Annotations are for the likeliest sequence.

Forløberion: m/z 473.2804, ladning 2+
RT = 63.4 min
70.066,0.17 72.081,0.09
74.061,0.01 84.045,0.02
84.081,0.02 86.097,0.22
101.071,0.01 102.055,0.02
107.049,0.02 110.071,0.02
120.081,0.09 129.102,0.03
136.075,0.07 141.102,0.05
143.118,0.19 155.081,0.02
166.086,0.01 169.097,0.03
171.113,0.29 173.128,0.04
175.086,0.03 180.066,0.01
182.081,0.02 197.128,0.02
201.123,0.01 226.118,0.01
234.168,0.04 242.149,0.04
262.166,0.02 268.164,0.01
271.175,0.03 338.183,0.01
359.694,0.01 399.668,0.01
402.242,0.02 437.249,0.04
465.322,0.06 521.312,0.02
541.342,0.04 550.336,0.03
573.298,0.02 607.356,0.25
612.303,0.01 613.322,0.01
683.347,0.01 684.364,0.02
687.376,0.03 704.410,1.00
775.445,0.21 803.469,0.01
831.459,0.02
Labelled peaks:
y1	182.081
y2	338.183
y3	437.249
y4	550.336
y5	607.356
y6	704.410
y7	775.445
b2	171.113
b3	242.149
y6-17	687.376
a2	143.118
int. AP-28	141.102
int. PG	155.081
int. AP	169.097
int. APG	226.118
int. VAP	268.164
imm P	70.066
imm V	72.081
imm L/I	86.097
imm Y	136.075
Potential peptides: {"AVAPGLVRY": "99%"}
Modifications: none; Elemental formula: C44H72N12O11; Intensity explained: 79%; Source protein: TERF1-interacting nuclear factor 2 (TINF2, Q9BSI4); Position in protein: 43-51; Protein's organism: Homo sapiens; Precursor neutral mass: 944.546 Da; Order not shown by the fragments: A1-V2

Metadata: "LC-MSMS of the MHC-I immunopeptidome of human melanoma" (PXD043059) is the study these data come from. Biological source: Homo sapiens. Sample details: extract: MHC class I immunoprecipitated peptides. No protease step here; the peptides were measured undigested. The measurements were made on orbitrap.